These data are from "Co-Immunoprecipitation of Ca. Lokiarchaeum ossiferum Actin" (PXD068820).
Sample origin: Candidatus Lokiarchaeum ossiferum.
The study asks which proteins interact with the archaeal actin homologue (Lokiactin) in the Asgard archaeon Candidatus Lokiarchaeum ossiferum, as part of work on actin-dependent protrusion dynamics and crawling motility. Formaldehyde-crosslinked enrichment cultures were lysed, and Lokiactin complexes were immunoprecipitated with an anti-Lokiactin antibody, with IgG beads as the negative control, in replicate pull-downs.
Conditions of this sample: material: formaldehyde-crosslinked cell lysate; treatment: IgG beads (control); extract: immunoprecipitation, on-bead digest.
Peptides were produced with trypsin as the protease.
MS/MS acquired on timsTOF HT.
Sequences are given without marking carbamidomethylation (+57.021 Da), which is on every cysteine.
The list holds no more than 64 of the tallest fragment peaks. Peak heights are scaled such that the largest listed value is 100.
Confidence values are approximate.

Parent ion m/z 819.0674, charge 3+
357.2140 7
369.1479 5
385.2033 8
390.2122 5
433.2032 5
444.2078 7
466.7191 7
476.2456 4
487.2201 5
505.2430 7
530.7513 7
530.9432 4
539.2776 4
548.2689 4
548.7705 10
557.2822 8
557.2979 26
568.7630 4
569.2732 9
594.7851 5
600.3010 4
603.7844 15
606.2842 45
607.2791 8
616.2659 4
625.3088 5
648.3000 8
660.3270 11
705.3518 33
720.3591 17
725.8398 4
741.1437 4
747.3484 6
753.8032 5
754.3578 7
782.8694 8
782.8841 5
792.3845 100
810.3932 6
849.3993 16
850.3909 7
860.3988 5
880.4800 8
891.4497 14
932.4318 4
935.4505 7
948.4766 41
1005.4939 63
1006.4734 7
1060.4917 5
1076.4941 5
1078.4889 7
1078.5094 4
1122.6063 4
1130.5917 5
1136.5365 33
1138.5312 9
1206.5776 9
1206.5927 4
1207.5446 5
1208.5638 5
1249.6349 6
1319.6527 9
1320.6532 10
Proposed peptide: LAAETAYETQQLMGGVSVTDNTR
Match probability: 99%
Precursor error: +4.4 ppm; Explained intensity: 66%; From protein: Crotonobetainyl-CoA reductase (NEF87_000713, A0ABY6HLN8); Species: Candidatus Lokiarchaeum; Precursor neutral mass: 2454.180 Da; Order taken from the database: L1-E4, T5-A6, T9-Q10, N21-R23
Peak labels: 357.2140 (a4) | 385.2033 (b4) | 390.2122 (y3) | 487.2201 (y4-H2O) | 505.2430 (y4) | 539.2776 (b6-H2O) | 557.2979 (b6) | 568.7630 (y11 2+) | 606.2842 (y5) | 625.3088 (y12 2+) | 705.3518 (y6) | 720.3591 (b7) | 792.3845 (y7) | 849.3993 (b8) | 891.4497 (y8) | 932.4318 (b9-H2O) | 948.4766 (y9) | 1005.4939 (y10) | 1060.4917 (b10-H2O) | 1078.5094 (b10) | 1136.5365 (y11) | 1206.5776 (b11) | 1249.6349 (y12) | 1319.6527 (b12) | 1320.6532 (b12 M+1)